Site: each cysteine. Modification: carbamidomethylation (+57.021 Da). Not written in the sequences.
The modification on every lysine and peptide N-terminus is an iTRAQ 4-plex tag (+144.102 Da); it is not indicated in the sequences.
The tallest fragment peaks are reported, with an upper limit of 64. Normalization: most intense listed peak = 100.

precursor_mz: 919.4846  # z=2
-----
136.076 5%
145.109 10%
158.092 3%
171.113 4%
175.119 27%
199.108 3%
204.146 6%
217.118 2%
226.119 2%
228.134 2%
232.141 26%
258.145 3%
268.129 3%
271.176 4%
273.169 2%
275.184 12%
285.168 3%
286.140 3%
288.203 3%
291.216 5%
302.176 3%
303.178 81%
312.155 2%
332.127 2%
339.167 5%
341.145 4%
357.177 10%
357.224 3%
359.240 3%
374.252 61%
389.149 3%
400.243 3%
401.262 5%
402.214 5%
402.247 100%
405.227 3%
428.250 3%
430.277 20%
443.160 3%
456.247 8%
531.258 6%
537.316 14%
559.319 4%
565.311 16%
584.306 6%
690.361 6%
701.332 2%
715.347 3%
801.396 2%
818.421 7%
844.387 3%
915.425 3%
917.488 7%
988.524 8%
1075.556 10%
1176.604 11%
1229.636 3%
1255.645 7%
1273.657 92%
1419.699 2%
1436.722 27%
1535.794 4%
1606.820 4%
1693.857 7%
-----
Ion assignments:
- 136.08: immonium Y
- 145.11: tag ion
- 158.09: y1-NH3
- 171.11: int AV
- 175.12: y1
- 199.11: int PT
- 204.15: a1
- 228.13: int VQ
- 232.14: b1
- 258.15: int SAV
- 268.13: int PTS-H2O
- 271.18: y2-NH3
- 275.18: a2
- 285.17: b2-H2O
- 286.14: int PTS
- 288.20: y2
- 303.18: b2
- 332.13: int MEA
- 357.18: int PTSA
- 359.24: y3
- 374.25: a3
- 389.15: int QME
- 402.25: b3
- 430.28: y4
- 456.25: int PTSAV
- 537.32: a4
- 559.32: y5
- 565.31: b4
- 584.31: int PTSAVQ
- 690.36: y6
- 801.40: y7-NH3
- 818.42: y7
- 917.49: y8
- 988.52: y9
- 1075.56: y10
- 1176.60: y11
- 1255.65: y12-H2O
- 1273.66: y12
- 1419.70: y13-NH3
- 1436.72: y13
- 1535.79: y14
- 1606.82: y15
Shortlist:
  SAVYPTSAVQMEAALR (99%)
Mods: only the fixed ones
Chemical formula: C77[13C]3H132N21[15N]O25S
Monoisotopic mass: 1836.9526 Da
Precursor error: +1.1 ppm
Explained intensity: 89%
Cleavages seen: 15 of 15
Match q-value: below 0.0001
Order taken from the database: none

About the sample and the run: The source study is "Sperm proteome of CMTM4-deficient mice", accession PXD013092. Organism of origin: Mus musculus. Conditions of this sample: material: sperm; itraq mix: Cmtm4 knockout and wild type. The proteins underwent trypsin digestion. The experiment used Q Exactive as its mass spectrometer.